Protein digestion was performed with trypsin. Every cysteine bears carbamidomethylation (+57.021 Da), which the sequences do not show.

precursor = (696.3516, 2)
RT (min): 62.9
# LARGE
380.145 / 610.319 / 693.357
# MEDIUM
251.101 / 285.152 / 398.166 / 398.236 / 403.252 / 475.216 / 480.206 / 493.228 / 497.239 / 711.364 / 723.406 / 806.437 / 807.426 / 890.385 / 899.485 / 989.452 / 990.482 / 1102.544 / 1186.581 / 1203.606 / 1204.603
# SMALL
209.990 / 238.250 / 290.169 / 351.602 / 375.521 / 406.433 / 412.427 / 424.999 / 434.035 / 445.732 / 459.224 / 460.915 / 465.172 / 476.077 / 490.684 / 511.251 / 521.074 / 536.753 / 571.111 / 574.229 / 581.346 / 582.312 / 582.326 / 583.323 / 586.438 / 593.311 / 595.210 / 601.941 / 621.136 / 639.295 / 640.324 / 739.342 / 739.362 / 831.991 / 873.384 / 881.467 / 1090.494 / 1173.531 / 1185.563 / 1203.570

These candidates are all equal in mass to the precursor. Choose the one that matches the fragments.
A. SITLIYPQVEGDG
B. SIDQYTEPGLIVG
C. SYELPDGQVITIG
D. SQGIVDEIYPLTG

It's C: SYELPDGQVITIG. Looking at matched b and y ions, we get 0 for A, 0 for B, 9 for C and 2 for D.

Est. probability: 99%
Ion assignments:
y3 290.169
y4 403.252
y9 899.485
b2 251.101
b3 380.145
b4 493.228
b8 890.385
b9 989.452
b10 1102.544
y9-H2O 881.467
b4-H2O 475.216
b11-H2O 1185.563
int PDGQ 398.166
int GQVI 398.236
int PDGQVI 610.319